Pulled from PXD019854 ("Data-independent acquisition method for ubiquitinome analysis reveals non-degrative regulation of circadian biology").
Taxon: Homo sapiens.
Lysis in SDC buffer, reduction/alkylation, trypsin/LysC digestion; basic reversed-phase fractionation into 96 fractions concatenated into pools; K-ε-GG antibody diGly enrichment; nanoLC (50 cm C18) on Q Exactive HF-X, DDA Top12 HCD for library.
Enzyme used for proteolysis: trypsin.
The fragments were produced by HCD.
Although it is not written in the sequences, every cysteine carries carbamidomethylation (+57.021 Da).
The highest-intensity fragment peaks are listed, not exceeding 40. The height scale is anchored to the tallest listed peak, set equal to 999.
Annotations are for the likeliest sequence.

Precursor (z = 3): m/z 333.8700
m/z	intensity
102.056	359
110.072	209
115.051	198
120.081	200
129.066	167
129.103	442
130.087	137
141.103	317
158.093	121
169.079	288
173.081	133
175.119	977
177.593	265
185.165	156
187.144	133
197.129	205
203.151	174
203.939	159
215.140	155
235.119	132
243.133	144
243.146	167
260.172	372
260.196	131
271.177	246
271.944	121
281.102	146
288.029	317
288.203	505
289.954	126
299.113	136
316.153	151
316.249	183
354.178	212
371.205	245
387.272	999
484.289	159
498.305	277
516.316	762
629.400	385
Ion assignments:
175.119,y1
288.203,y2
387.272,y3
516.316,y4
629.400,y5
371.205,b2
484.289,b3
158.093,y1-NH3
271.177,y2-NH3
498.305,y4-H2O
354.178,b2-NH3
177.593,b2-NH3++
215.140,internal IE-CO
243.133,internal IE
102.056,imm. E
Possible identities:
1) QK[+114.0429]IEVIR	near certain
Formula: C43H78N14O13
Theoretical neutral mass: 998.5873 Da
Mass error: +0.9 ppm
Share of listed intensity explained: 54%
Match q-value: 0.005
Species: Homo sapiens
Precursor neutral mass: 998.588 Da
Peptide ends: one end was not made by the enzyme
Stretches of unproven order: Q1-K2